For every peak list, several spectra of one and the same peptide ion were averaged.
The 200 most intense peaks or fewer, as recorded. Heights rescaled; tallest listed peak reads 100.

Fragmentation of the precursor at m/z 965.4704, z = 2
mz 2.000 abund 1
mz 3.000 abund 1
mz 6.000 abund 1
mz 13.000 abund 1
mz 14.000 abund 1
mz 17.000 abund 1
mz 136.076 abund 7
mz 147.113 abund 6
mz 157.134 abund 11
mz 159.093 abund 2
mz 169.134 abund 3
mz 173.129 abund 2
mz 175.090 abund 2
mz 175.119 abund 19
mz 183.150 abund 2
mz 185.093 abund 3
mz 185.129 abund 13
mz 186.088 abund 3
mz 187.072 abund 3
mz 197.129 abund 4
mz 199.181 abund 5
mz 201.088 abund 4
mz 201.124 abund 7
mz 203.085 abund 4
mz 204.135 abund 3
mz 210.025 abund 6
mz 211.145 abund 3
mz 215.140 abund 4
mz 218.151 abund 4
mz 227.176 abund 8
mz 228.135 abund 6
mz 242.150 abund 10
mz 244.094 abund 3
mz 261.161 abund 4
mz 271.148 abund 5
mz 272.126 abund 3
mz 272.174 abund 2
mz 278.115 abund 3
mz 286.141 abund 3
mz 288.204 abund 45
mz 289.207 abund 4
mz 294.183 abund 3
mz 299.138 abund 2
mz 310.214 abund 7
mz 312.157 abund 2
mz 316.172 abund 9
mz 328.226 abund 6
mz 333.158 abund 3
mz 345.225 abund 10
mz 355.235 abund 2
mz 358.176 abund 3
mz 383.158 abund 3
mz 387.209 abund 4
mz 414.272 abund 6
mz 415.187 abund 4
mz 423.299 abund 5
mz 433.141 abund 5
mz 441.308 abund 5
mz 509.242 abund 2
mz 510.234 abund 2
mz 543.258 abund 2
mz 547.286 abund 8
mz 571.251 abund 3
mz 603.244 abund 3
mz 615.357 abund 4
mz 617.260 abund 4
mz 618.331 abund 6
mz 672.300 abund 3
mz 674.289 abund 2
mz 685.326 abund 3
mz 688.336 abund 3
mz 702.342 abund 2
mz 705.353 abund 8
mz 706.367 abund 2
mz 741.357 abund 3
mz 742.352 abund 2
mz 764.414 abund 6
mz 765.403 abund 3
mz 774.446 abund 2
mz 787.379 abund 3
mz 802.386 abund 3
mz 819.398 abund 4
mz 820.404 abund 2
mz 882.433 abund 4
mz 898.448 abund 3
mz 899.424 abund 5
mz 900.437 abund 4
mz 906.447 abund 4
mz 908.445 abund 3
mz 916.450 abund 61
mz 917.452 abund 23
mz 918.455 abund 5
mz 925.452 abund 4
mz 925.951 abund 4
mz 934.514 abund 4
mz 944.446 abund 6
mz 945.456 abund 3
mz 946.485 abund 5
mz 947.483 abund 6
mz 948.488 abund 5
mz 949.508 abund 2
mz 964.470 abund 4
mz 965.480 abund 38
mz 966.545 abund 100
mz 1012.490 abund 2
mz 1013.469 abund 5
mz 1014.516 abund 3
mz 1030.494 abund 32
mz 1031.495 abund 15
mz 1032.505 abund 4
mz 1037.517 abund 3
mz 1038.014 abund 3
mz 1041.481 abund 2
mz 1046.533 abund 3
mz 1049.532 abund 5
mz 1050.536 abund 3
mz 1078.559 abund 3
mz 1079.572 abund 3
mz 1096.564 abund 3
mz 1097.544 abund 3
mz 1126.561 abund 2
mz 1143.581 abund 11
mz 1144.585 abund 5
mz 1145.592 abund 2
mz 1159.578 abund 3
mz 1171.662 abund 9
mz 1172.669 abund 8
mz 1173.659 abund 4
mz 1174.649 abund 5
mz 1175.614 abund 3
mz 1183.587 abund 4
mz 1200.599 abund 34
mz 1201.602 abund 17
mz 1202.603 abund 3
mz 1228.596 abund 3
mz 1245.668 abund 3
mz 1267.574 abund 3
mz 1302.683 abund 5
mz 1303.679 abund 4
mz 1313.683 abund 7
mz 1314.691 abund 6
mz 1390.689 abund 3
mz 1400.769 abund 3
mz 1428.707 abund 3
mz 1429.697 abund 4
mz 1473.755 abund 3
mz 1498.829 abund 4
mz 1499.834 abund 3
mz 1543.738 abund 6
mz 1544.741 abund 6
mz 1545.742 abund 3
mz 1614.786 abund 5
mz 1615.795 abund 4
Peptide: AIMAS(fo)DLGLNPNSAGSDIR
Confidence: 0.99
Other candidates: none
Formula: C79H132N24O30S | Theoretical neutral mass: 1928.9262 Da | Share of listed intensity explained: 51% | Bond coverage: 14 of 18 | Organism: Escherichia coli
Peak annotations:
175.119  y1
288.204  y2
547.286  y5
705.353  y7
819.398  y8
916.450  y9
1030.494  y10
1143.581  y11
1200.599  y12
1313.683  y13
1428.707  y14
1543.738  y15
1614.786  y16
185.129  b2
316.172  b3
387.209  b4
617.260  b6
688.336  y7-NH3
898.448  y9-H2O
899.424  y9-NH3
1012.490  y10-H2O
1013.469  y10-NH3
1126.561  y11-NH3
1183.587  y12-NH3
882.433  b9-H2O
157.134  a2
965.480  precursor++
175.090  int MA-CO
187.072  int AS(fo)
203.085  int MA
228.135  int LN
286.141  int DLG
299.138  int PNS
415.187  int AS(fo)DL
433.141  int MAS(fo)D
289.207  y2 13C
706.367  y7 13C
820.404  y8 13C
900.437  y9-NH3 13C
917.452  y9 13C
918.455  y9 13C2
1031.495  y10 13C
1032.505  y10 13C2
1144.585  y11 13C
1145.592  y11 13C2
1201.602  y12 13C
1202.603  y12 13C2
1314.691  y13 13C
1429.697  y14 13C
1544.741  y15 13C
1545.742  y15 13C2
1615.795  y16 13C

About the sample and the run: organism=Escherichia coli. Ions fragmented via HCD.